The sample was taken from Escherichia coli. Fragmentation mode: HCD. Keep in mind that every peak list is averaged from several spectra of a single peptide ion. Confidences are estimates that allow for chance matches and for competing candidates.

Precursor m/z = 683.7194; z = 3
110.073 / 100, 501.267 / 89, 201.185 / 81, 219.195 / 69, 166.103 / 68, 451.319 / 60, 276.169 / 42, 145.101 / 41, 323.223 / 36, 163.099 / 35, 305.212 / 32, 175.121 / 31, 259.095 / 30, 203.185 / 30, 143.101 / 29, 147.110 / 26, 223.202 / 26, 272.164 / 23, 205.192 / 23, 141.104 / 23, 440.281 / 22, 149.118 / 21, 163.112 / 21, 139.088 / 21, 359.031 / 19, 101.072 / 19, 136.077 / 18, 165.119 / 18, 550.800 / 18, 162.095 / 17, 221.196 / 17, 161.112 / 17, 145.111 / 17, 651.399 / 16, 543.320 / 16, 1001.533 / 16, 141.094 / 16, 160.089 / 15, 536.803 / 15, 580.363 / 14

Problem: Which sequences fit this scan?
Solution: [+304.2054]-THLTEDVINAAEK[+304.2054]
Estimated probability: 0.99

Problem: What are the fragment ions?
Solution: 110.073 = H immonium, 501.267 = b6++, 451.319 = y1, 305.212 = cleaved tag, 272.164 = b2++, 550.800 = b7++, 651.399 = y3, 543.320 = b2, 580.363 = y2